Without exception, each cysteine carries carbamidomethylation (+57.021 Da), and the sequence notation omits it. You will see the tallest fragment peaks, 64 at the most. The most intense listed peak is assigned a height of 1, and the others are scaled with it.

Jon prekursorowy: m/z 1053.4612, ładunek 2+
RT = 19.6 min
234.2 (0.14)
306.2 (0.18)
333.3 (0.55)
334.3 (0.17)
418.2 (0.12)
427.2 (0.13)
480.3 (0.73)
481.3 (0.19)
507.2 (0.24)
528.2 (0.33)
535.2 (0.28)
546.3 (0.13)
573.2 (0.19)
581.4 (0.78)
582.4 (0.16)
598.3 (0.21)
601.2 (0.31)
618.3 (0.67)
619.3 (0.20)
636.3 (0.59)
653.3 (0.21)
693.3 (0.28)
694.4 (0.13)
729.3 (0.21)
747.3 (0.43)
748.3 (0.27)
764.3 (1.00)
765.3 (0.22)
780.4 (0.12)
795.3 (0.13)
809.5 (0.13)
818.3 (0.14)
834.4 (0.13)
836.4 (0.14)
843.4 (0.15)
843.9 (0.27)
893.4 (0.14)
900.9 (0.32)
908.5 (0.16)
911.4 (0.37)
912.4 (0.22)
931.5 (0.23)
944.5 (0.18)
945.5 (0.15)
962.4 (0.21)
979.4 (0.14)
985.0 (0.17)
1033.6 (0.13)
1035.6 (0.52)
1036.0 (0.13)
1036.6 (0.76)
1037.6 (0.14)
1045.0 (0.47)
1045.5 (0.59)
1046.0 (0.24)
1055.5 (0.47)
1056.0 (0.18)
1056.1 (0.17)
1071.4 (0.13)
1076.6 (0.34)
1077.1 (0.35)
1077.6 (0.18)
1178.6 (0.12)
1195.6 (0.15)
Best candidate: SMSDNTQFCPEDLTFVSK 0.99
Modified residues: only the fixed ones
Monoisotopic mass: 2104.9082 Da
Mass error: -0.1 ppm
Source protein: Phospholipid-transporting ATPase DNF2 (DNF2, Q12675)
Neutral mass: 2104.908 Da
Stretches of unproven order: S1-M2, P10-E11, S17-K18
Labelled peaks:
- 234.2: y2
- 306.2: b3
- 333.3: y3
- 480.3: y4
- 481.3: y4 M+1
- 507.2: a5
- 535.2: b5
- 581.4: y5
- 582.4: y5 M+1
- 598.3: y10²⁺
- 618.3: b6-H2O
- 636.3: b6
- 694.4: y6
- 747.3: b7-NH3
- 748.3: b7-NH3 M+1
- 764.3: b7
- 765.3: b7 M+1
- 809.5: y7
- 843.4: y14²⁺
- 893.4: b8-H2O
- 900.9: y15²⁺
- 911.4: b8
- 912.4: b8 M+1
- 944.5: y16²⁺
- 1035.6: y9
- 1071.4: b9
- 1178.6: y10-NH3
- 1195.6: y10

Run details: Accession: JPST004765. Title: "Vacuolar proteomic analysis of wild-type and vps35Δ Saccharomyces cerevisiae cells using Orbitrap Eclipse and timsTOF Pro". The sample was sourced from Saccharomyces cerevisiae. Label-free proteomics of vacuoles isolated from wild-type and vps35Δ (retromer-deficient) Saccharomyces cerevisiae BY4741 cells harvested at stationary phase. The aim is to identify retromer cargoes that accumulate on vacuoles when retromer fails and that promote vacuolar membrane curvature linked to lipid droplet degradation. Experimental condition: strain: BY4741; material: isolated vacuoles; genotype: vps35 deletion; time: stationary phase. Digestion: trypsin. MS2 resolution: low (0.5 m/z tolerance).